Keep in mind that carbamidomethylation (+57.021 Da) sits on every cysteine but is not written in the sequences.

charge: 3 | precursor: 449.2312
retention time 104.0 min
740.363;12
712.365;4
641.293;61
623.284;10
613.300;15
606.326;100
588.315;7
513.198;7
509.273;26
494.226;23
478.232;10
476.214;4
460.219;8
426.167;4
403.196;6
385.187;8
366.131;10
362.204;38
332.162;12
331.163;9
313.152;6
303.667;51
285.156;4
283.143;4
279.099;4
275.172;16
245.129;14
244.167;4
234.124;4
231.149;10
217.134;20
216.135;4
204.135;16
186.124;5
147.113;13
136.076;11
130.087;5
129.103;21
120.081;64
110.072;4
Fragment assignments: 147.11 is y_1 +K | 204.14 is y_2 +G | 275.17 is y_3 +A | 362.20 is y_4 +S | 509.27 is y_5 +F | 606.33 is y_6 +P | 303.67 is y_6++ | 216.14 is b_2 +KS | 331.16 is b_3 +D | 494.23 is b_4 +Y | 641.29 is b_5 +F | 740.36 is b_6 +V | 129.10 is y_1-H2O | 130.09 is y_1-NH3 | 186.12 is y_2-H2O | 588.32 is y_6-H2O | 313.15 is b_3-H2O | 476.21 is b_4-H2O | 623.28 is b_5-H2O | 613.30 is a_5 | 712.37 is a_6 | 217.13 is internal PF-CO | 245.13 is internal PF | 279.10 is internal DY | 332.16 is internal PFS | 366.13 is internal SDY | 403.20 is internal PFSA | 426.17 is internal DYF | 460.22 is internal PFSAG | 513.20 is internal SDYF | 120.08 is imm(F) | 136.08 is imm(Y)
Best hit: KSDYFVPFSAGK
Certainty: very strong
PTMs: none; Mass error: +0.3 ppm; Bonds covered: 10 of 11; Measured neutral mass: 1344.672 Da; Stretches of unproven order: K1-S2

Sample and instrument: The material is from Mus musculus. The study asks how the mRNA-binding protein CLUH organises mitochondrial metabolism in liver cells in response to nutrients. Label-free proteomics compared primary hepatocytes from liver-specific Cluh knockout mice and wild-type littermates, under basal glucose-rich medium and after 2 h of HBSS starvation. The sample: material: primary hepatocytes; genotype: liver-specific Cluh knockout. Proteins were proteolysed with trypsin. The peptide ions were fragmented by HCD; the mass spectrometer was Q Exactive.